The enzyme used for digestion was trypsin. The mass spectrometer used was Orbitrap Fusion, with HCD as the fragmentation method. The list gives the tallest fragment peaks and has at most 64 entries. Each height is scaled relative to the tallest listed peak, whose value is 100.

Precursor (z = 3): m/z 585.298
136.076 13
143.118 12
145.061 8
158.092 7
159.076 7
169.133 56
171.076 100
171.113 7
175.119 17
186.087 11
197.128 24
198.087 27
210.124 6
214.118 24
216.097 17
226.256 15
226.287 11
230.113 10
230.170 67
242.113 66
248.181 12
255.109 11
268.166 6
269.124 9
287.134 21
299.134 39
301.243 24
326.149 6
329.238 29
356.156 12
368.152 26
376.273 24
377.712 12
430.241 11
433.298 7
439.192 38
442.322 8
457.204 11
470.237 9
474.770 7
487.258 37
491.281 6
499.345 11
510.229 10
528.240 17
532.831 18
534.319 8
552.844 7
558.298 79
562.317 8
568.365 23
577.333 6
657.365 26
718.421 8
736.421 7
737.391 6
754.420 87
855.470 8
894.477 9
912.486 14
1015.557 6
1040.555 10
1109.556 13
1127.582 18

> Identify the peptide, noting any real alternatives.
{"[Acetyl]-AGAGSAAVSGAGTPVAGPTGR": "very strong"}

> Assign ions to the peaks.
171.076: b2
754.420: y8
558.298: y6
242.113: b3
169.133: int(PV-CO)
299.134: b4
439.192: b6-H2O
487.258: y5
198.087: int(AGS-H2O)
368.152: b5-H2O
657.365: y7
214.118: a3
197.128: int(PV)
287.134: int(AGSA)
1127.582: y13
216.097: int(AGS)
175.119: y1
528.240: b7
912.486: y10
1109.556: y13-H2O
377.712: y8++
143.118: int(AV-CO)
186.087: int(GAG)
430.241: y4
457.204: b6
230.113: int(SAA)
1040.555: y12
510.229: b7-H2O
894.477: y10-H2O
470.237: y5-NH3
145.061: int(GS)
855.470: y9
159.076: int(SA)
171.113: int(AV)
158.092: y1-NH3
737.391: y8-NH3
268.166: int(PVA)

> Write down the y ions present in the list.
y1, y4, y5, y6, y7, y8, y9, y10, y12 and y13.

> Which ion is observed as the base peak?
Assignment for m/z 171.076: b2, i.e. the first 2 residues (AG), charge 1+.

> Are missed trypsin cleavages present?
None.

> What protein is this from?
SNARE-associated protein Snapin (SNAPIN, O95295), residues 2 to 22.